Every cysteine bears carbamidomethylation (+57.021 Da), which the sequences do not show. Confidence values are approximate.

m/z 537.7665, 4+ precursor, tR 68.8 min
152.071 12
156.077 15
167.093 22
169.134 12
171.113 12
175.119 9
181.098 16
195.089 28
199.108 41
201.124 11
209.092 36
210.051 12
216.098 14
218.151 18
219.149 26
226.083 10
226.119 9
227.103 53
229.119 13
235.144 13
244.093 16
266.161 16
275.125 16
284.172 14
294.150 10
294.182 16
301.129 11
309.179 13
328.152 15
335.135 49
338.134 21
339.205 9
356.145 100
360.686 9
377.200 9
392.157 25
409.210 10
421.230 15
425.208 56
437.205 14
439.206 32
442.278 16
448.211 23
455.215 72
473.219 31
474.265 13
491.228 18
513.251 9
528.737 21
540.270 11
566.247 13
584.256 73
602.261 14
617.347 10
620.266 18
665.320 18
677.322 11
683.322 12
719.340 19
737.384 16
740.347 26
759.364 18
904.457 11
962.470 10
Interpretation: FVNHNYLHYVEDPVHHK
Certainty: 90%
Also possible: -
Modifications: none
Calculated monoisotopic mass: 2147.0337 Da
Mass error: +1.5 ppm
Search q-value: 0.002
Protein's organism: Caenorhabditis elegans
Residues whose order the peaks leave open: F1-H8, Y9-D12, P13-V14, H16-K17
Fragment assignments: y2 284.172, y3 421.230, y5 617.347, y5^2+ 309.179, b8^2+ 513.251, y2-H2O 266.161, a2 219.149

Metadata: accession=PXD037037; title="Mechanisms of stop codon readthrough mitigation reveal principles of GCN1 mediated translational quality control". The study's record names Caenorhabditis elegans and Homo sapiens. Digestion: trypsin. Mass spectrometer Q Exactive HF, fragmentation HCD.